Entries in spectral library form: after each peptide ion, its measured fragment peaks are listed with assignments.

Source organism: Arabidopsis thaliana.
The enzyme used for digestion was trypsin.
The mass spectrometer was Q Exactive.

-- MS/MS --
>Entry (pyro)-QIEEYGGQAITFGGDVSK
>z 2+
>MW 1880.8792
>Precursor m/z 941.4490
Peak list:
810.405 ... 100 <y8>
1236.633 ... 100 <y13>
994.524 ... 51 <y10>
923.489 ... 51 <y9>
959.413 ... 49 <b9>
562.285 ... 41 <y6>
483.208 ... 40 <b4>
354.170 ... 33 <b3>
1179.597 ... 22 <y12>
709.353 ... 19 <y7>
457.266 ... 17
406.171 ... 15 <internal-YGGQ>
698.497 ... 14
646.273 ... 14 <b5>
579.291 ... 11
P(correct): 99%

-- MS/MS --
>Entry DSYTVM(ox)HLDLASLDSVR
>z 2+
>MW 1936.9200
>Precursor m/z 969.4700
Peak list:
937.472 ... 100 <prec-CH4SO^2>
1225.657 ... 68 <y11>
1308.696 ... 52 <y12-CH4SO>
975.515 ... 44 <y9>
1088.601 ... 42 <y10>
1372.698 ... 25 <y12>
1349.555 ... 20
860.484 ... 19 <y8>
449.148 ... 13
361.201 ... 13
960.463 ... 12 <prec-H2O^2>
613.334 ... 12 <y11^2>
747.400 ... 12 <y7>
928.466 ... 12
676.366 ... 11 <y6>
1716.865 ... 11
686.843 ... 11 <y12^2>
1407.765 ... 10 <y13-CH4SO>
548.236 ... 9 <b5-H2O>
1471.782 ... 9 <y13>
786.914 ... 8 <y14^2>
1186.475 ... 8
917.477 ... 6
467.179 ... 6 <b4>
879.956 ... 6 <y16-CH4SO^2>
654.853 ... 5 <y12-CH4SO^2>
736.387 ... 5 <y13^2>
836.440 ... 4
754.908 ... 4 <y14-CH4SO^2>
1191.551 ... 4 <b10>
348.118 ... 3 <b3-H2O>
1014.473 ... 3
899.429 ... 3 <b8-CH4SO>
822.352 ... 3 <a7>
366.131 ... 3 <b3>
911.959 ... 3 <y16^2>
954.515 ... 3
878.442 ... 3
750.424 ... 2
476.247 ... 2 <y4>
1071.416 ... 2
866.419 ... 2
713.283 ... 2 <b6>
850.342 ... 2 <b7>
566.257 ... 2 <b5>
868.945 ... 2
598.391 ... 2
704.388 ... 2 <y13-CH4SO^2>
695.274 ... 2 <b6-H2O>
589.335 ... 2 <y5>
871.435 ... 2
758.345 ... 1
P(correct): 99%